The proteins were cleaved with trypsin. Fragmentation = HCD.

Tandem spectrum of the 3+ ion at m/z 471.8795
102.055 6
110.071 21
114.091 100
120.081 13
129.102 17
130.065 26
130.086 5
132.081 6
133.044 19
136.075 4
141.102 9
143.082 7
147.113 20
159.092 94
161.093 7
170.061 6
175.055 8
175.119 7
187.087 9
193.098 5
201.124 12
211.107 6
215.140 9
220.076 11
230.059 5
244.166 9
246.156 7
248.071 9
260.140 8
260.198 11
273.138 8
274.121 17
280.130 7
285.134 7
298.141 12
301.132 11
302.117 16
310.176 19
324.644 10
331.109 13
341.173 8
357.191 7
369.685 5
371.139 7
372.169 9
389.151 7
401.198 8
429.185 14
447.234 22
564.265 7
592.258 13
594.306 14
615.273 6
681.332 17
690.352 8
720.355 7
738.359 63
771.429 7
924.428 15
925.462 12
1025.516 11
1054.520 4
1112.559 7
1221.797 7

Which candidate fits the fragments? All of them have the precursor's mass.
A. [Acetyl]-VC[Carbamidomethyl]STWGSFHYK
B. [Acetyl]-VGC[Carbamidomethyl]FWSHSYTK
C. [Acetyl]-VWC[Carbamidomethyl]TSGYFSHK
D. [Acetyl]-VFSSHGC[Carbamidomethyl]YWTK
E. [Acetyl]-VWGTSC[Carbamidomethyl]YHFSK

A.

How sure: almost certain, 99%
Peak identities: 110.071 is imm H, 114.091 is a1, 120.081 is imm F, 129.102 is y1-H2O, 130.086 is y1-NH3, 133.044 is imm C(cam), 136.075 is imm Y, 147.113 is y1, 159.092 is imm W, 220.076 is internal C[Carbamidomethyl]S-CO, 230.059 is internal C[Carbamidomethyl]S-H2O, 248.071 is internal C[Carbamidomethyl]S, 274.121 is a2, 285.134 is internal FH, 301.132 is internal HY, 302.117 is b2, 310.176 is y2, 341.173 is y5++, 369.685 is y6++, 371.139 is b3-H2O, 372.169 is internal SFH, 389.151 is b3, 447.234 is y3, 594.306 is y4, 681.332 is y5, 720.355 is y6-H2O, 738.359 is y6, 924.428 is y7